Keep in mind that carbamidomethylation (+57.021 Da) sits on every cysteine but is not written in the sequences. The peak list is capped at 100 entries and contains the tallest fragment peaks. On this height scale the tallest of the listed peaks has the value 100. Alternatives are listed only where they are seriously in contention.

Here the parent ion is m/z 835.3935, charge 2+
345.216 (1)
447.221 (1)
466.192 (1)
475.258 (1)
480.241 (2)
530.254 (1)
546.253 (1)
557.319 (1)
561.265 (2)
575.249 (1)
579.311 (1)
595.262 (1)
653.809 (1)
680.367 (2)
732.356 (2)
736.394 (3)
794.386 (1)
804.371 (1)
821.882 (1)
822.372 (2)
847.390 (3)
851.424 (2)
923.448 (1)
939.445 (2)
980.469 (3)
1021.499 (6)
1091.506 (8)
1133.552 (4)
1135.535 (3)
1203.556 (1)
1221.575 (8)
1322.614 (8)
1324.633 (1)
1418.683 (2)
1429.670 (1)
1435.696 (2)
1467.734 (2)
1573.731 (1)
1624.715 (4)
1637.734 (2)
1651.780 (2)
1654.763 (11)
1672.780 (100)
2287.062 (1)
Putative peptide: LYSTNPFDQETQAR
ID confidence: highly likely
Formula: C72H108N20O26
Theoretical neutral mass: 1668.7744 Da
Explained intensity: 9%
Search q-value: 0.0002
Organism: Mus musculus
Measured neutral mass: 1668.772 Da
Fragment matches:
mz,ion
447.221,b(4)-H2O
475.258,y(4)
546.253,y(9)(2+)
561.265,b(5)-H2O
653.809,y(11)(2+)
732.356,y(6)
847.390,y(7)
1091.506,y(9)

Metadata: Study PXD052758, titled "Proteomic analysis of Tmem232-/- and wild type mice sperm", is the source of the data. The analysed material came from Mus musculus. Sample details: material: sperm from caudal epididymis; time: 8 weeks old; multiplexed genotypes: Tmem232 knockout and wild type. Digestion: trypsin. For these measurements the instrument was timsTOF Pro. Multiply charged fragments may be listed at their singly charged m/z, since the data were charge-deconvoluted.